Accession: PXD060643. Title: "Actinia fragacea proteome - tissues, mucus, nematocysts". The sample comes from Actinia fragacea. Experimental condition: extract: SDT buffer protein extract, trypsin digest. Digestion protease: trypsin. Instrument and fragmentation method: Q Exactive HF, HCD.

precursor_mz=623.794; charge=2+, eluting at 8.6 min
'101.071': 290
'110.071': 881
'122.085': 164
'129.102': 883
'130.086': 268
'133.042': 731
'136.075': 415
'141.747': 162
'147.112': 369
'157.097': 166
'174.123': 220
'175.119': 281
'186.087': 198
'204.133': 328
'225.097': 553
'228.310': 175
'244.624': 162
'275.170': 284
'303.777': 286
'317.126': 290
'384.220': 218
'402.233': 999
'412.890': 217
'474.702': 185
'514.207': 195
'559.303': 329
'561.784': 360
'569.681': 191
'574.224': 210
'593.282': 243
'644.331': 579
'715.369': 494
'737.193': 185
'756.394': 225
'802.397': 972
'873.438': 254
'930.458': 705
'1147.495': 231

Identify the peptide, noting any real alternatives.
{"VGC[Carbamidomethyl]GASAGGQPTGK": 0.99}

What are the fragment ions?
101.071: Imm-Q, 129.102: a2, 130.086: y1-NH3, 133.042: Imm-C(cam), 147.112: y1, 157.097: b2, 186.087: int(GQ), 204.133: y2, 317.126: b3, 384.220: y4-H2O, 402.233: y4, 514.207: b6-H2O, 644.331: y7, 715.369: y8, 802.397: y9, 873.438: y10, 930.458: y11

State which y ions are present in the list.
y1, y2, y4, y7, y8, y9, y10 and y11.

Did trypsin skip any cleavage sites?
Zero missed sites.

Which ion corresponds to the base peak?
For m/z 402.233, the assignment is y4: the last 4 residues (PTGK), charge 1+.